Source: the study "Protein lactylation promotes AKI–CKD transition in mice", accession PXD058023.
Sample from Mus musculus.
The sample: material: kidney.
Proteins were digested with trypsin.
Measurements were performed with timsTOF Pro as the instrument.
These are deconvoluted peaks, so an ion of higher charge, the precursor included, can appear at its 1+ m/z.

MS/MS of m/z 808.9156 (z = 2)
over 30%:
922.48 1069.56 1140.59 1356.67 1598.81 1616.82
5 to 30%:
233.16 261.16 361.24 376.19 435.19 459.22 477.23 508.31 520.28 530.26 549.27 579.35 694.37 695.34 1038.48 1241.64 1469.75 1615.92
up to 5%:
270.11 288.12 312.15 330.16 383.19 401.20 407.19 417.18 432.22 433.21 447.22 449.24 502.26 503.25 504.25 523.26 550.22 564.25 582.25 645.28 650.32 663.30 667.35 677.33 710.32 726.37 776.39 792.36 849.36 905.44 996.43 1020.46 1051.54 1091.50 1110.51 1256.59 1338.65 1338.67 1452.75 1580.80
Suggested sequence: FLDTAFDLDAFK(hib)K
How sure: 0.90
Modified residues: hydroxyisobutyrylation on K12 | Bonds covered: 10 of 12 | Protein: 2-oxoglutarate dehydrogenase complex component E1 (Ogdh, Q60597) | Position in protein: 1009-1021 | Taxon: Mus musculus | Observed mass: 1615.817 Da
Fragment ions: 233.16 [a(2)], 261.16 [b(2)], 270.11 [internal DTA-H2O], 288.12 [internal DTA], 361.24 [y(2)], 376.19 [b(3)], 401.20 [internal LDTA], 435.19 [internal DTAF], 449.24 [a(4)], 459.22 [b(4)-H2O], 477.23 [b(4)], 508.31 [y(3)], 530.26 [b(5)-H2O], 579.35 [y(4)], 667.35 [a(6)], 677.33 [b(6)-H2O], 694.37 [y(5)], 695.34 [b(6)], 726.37 [y(12)-H2O++], 792.36 [b(7)-H2O], 905.44 [b(8)-H2O], 922.48 [y(7)], 1020.46 [b(9)-H2O], 1038.48 [b(9)], 1051.54 [y(8)-H2O], 1069.56 [y(8)], 1091.50 [b(10)-H2O], 1140.59 [y(9)], 1241.64 [y(10)], 1256.59 [b(11)], 1338.65 [y(11)-H2O], 1356.67 [y(11)], 1469.75 [y(12)], 1616.82 [precursor]